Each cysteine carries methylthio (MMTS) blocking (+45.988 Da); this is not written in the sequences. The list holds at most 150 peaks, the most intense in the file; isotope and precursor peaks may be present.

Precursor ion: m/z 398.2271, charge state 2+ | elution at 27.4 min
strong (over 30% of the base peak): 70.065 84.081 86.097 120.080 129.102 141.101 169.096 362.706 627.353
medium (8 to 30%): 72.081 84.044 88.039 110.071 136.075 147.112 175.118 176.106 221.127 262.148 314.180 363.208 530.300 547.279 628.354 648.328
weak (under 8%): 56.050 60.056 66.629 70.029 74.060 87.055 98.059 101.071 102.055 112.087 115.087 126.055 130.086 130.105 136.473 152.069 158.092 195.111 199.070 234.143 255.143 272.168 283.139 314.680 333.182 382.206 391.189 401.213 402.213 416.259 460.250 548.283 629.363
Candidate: APPNAVAR, secure, 99%
Chemical formula: C34H58N12O10; Calculated monoisotopic mass: 794.4399 Da; Precursor mass error: -0.3 ppm; Share of listed intensity explained: 55%; Cleavages seen: 5 of 7; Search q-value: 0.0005; Source protein: RNA annealing protein YRA1 (YRA1, Q12159); Location: 60-67; Organism: Saccharomyces cerevisiae; Stretches of unproven order: A5-A7
Explained peaks:
m/z 70.065: Imm-P
m/z 72.081: Imm-V
m/z 87.055: Imm-N
m/z 112.087: Imm-R-NH3
m/z 141.101: a2
m/z 158.092: y1-NH3
m/z 169.096: b2
m/z 175.118: y1
m/z 195.111: int. PP
m/z 283.139: int. PNA
m/z 314.180: y6 2+
m/z 314.680: y6 2+ isotope
m/z 362.706: y7 2+
m/z 363.208: y7 2+ isotope
m/z 382.206: int. PNAV
m/z 416.259: y4
m/z 530.300: y5
m/z 627.353: y6
m/z 628.354: y6 isotope
m/z 629.363: y6 2nd isotope

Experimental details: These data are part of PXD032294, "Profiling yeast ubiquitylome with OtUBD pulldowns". Derived from Saccharomyces cerevisiae. The sample: material: whole cell lysate, affinity pulldown eluate; medium: YPD; time: mid-exponential phase. The peptides come from proteins digested with trypsin. The peptides were measured on Q Exactive.